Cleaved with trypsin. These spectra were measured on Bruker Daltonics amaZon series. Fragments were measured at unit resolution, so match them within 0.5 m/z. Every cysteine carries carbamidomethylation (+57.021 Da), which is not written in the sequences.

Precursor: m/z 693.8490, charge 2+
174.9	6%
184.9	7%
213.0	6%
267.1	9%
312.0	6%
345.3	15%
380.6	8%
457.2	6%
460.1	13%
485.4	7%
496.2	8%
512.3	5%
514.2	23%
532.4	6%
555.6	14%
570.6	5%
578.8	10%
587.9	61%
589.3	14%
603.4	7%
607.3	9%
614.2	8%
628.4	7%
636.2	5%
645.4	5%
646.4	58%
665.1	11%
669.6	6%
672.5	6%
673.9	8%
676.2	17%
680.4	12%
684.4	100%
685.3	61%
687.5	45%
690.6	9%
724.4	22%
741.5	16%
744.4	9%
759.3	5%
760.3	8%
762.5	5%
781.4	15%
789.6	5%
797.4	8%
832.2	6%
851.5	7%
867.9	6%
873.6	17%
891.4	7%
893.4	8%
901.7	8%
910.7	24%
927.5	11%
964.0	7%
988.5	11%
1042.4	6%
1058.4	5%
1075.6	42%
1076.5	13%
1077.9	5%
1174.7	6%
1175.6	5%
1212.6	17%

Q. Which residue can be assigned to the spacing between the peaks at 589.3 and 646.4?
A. The gap amounts to 57.1; the matching residue is glycine (G) at residue mass 57.0.

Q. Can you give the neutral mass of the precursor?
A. Applying (m/z − 1.00728) × 2 yields 1385.683 Da.

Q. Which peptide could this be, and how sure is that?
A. VLVSDNLGEDGIR (prob. 99%)

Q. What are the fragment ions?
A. 213.0 b2, 345.3 y3, 460.1 y4, 496.2 b5-H2O, 514.2 b5, 587.9 y11(2+), 589.3 y5, 646.4 y6, 724.4 b7-NH3, 741.5 b7, 759.3 y7, 781.4 b8-NH3, 873.6 y8, 927.5 b9, 988.5 y9, 1042.4 b10, 1058.4 y10-NH3, 1075.6 y10, 1076.5 y10+i, 1174.7 y11, 1175.6 y11+i, 1212.6 b12

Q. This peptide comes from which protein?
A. D-3-phosphoglycerate dehydrogenase (serA_2, A0A5K7ZZ24, Desulfosarcina ovata), residues 3 to 15; it is shared, with other genes numbering 1.

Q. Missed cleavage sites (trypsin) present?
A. Missed sites: 0.

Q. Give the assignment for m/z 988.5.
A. The m/z 988.5 peak is y9, meaning the last 9 residues (DNLGEDGIR), charge 1+.